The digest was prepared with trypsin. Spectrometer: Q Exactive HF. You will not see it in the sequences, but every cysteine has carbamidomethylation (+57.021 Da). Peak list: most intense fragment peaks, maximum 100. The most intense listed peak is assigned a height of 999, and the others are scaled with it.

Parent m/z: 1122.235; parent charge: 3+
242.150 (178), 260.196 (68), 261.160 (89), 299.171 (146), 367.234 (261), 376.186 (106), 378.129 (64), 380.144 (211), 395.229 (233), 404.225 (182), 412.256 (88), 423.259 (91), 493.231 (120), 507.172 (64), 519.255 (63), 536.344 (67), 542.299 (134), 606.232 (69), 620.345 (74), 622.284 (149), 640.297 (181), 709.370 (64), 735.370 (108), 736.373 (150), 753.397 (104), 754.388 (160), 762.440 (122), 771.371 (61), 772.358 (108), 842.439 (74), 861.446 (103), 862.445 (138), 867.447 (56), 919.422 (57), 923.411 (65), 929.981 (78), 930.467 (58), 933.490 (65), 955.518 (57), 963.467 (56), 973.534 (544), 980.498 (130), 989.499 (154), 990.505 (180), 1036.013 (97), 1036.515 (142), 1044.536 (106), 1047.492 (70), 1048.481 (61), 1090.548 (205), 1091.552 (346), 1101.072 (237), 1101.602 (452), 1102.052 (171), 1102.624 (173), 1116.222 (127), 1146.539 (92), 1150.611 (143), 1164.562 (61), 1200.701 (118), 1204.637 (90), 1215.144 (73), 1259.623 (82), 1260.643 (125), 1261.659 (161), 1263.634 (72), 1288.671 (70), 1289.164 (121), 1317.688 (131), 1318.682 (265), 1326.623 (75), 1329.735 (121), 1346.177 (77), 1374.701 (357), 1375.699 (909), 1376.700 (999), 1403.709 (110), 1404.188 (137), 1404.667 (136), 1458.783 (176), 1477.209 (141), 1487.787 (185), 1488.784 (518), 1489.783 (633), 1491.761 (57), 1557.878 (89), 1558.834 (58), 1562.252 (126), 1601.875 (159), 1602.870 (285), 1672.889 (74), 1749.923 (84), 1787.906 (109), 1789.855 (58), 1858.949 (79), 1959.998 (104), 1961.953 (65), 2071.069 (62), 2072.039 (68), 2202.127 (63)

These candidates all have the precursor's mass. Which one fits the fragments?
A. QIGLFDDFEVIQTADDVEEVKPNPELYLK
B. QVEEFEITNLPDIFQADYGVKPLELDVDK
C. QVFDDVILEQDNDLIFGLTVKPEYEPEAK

A - QIGLFDDFEVIQTADDVEEVKPNPELYLK. Series b and y, matched ions: 28 for A, 0 for B and 2 for C.

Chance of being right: 0.99
Fragment ions:
b2: 242.150
y2: 260.196
b3: 299.171
int(LFD): 376.186
int(FDD): 378.129
b4-NH3: 395.229
b4: 412.256
y3: 423.259
int(DDFE): 507.172
y4: 536.344
b5-NH3: 542.299
y6: 762.440
b7-H2O: 771.371
b7-NH3: 772.358
b8-NH3: 919.422
y16^2+: 929.981
y8-H2O: 955.518
y8: 973.534
y17^2+: 980.498
y18-NH3^2+: 1036.013
y18-NH3^2+ M+1: 1036.515
y18^2+: 1044.536
b9-H2O: 1047.492
b9-NH3: 1048.481
y19^2+: 1101.072
precursor-H2O^3+: 1116.222
b10-H2O: 1146.539
y20^2+: 1150.611
b10: 1164.562
y10: 1200.701
y21^2+: 1215.144
b11-H2O: 1259.623
y22^2+: 1288.671
y22^2+ M+1: 1289.164
y11: 1329.735
y23^2+: 1346.177
y24^2+: 1403.709
y12: 1458.783
y25^2+: 1477.209
y13: 1557.878
y27^2+: 1562.252
y14: 1672.889
y15: 1787.906
b16-H2O: 1789.855
y16: 1858.949
y17: 1959.998